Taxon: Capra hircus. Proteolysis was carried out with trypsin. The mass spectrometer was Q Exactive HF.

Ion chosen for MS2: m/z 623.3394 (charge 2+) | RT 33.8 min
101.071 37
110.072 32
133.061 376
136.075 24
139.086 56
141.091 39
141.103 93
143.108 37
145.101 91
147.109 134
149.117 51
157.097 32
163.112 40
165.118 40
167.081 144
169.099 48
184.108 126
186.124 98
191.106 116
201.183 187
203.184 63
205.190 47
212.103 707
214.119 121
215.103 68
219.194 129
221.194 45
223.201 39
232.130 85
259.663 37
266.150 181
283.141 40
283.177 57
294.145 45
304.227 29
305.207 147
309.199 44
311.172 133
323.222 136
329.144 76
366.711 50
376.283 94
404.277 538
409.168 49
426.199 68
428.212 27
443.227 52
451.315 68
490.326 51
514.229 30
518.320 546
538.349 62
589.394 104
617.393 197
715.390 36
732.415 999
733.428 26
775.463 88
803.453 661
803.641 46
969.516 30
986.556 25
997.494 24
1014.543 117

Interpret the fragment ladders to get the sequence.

The 2+ precursor at m/z 623.3394 corresponds to a neutral mass of 1244.664 Da.

y ladder from the C-terminus, baseline water + proton = 19.018:
y1 133.061: +114.043 = N
y2 232.130: +99.069 = V
y4 443.227: +211.097 = a gap that may be N + P (this step gives no order)
What remains between the final y ion and the whole peptide (MH+)? 802.44 = a gap of unknown composition

Beginning at a proton (1.007), read the b ions from the N-terminus:
b1 404.277: +403.270 = V with the terminal +304.21
b2 518.320: +114.043 = N
b3 617.393: +99.073 = V
b4 732.415: +115.022 = D
b5 803.453: +71.038 = A
b7 1014.543: +211.090 = a gap that may be N + P (this step gives no order)
Step from the last b ion to MH+ less water: 213.12 = a gap that may be G + R, or N + V (this step gives no order)

That gives (+304.21)-VNVDA[211.090 Da]VN; these steps do not settle the rest.

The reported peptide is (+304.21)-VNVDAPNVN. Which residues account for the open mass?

Gap 211.090 -> PN (211.096)
Total: 1244.667 Da calculated, 1244.664 Da from the precursor.

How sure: 0.99
Peak identities: y1+ (133.061), y2+ (232.130), y4+ (443.227), b1+ (404.277), b2+ (518.320), b3+ (617.393), b4+ (732.415), b5+ (803.453), b7+ (1014.543), y2-H2O+ (214.119), y2-NH3+ (215.103), y3-NH3+ (329.144), y4-NH3+ (426.199), b4-NH3+ (715.390), a1+ (376.283), a2+ (490.326), a3+ (589.394), a5+ (775.463), a7+ (986.556), internal PN-CO (184.108), internal PN (212.103), internal APN (283.141), internal PNV (311.172)